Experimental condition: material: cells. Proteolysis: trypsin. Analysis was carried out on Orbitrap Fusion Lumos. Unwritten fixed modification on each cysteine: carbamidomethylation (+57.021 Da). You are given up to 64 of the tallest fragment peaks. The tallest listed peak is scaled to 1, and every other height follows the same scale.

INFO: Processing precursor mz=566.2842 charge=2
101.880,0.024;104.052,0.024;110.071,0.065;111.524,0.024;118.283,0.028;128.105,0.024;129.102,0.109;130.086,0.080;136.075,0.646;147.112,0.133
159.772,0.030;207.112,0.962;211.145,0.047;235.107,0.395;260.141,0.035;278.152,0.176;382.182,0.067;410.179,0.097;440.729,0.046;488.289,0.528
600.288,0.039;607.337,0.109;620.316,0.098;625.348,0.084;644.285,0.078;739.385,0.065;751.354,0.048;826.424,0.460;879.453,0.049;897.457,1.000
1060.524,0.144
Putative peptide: AYASNHPIMK
P(correct): 0.99
Close rivals: n/a
Modifications: none | Bond coverage: 8 of 9 | Measured neutral mass: 1130.554 Da
Assigned peaks: imm. M (104.05), imm. H (110.07), y1-H2O (129.10), y1-NH3 (130.09), imm. Y (136.08), y1 (147.11), a2 (207.11), int PI (211.15), b2 (235.11), y2-H2O (260.14), y2 (278.15), int ASNH (410.18), y4 (488.29), y5 (625.35), b6 (644.29), y6 (739.39), y7 (826.42), y8-H2O (879.45), y8 (897.46), y9 (1060.52)